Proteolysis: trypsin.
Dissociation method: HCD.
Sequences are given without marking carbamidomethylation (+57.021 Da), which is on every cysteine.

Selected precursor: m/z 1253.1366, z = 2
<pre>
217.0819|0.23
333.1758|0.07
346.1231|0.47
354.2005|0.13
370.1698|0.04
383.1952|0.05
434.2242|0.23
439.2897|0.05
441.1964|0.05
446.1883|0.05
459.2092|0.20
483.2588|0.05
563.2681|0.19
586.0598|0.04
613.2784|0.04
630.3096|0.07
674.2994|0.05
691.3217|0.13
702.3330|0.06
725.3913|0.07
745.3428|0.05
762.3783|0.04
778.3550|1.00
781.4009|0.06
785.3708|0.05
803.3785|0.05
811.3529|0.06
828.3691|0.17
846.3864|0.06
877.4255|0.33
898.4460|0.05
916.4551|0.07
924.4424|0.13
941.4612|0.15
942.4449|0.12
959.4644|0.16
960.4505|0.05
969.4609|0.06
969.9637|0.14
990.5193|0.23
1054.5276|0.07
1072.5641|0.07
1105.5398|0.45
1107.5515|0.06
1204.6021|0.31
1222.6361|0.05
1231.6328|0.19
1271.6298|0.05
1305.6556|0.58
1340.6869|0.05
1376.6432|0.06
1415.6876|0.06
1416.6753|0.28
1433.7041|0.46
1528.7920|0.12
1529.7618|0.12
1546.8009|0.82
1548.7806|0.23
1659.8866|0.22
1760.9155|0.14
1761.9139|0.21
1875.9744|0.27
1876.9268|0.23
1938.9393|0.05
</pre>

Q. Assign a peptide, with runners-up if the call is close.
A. SEEIK[Carbamyl]DTILQTVDLVSQETGEK (high, 99%)

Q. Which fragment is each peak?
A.
b2 217.0819
y3 333.1758
b3 346.1231
y4 434.2242
b4-H2O 441.1964
int. SQET 446.1883
b4 459.2092
y5 563.2681
b5-NH3 613.2784
b5 630.3096
y6-NH3 674.2994
y6 691.3217
b6 745.3428
y7 778.3550
b7-H2O 828.3691
b7 846.3864
y8 877.4255
b8-H2O 941.4612
b8-NH3 942.4449
b8 959.4644
y9 990.5193
b9-H2O 1054.5276
b9 1072.5641
y10 1105.5398
y11 1204.6021
y12 1305.6556
y13-H2O 1415.6876
y13-NH3 1416.6753
y13 1433.7041
y14-H2O 1528.7920
y14-NH3 1529.7618
y14 1546.8009
y15 1659.8866
y16 1760.9155
y16 isotope 1761.9139
y17 1875.9744

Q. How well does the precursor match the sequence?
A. The calculated m/z is 1253.1320, so the error is +3.7 ppm.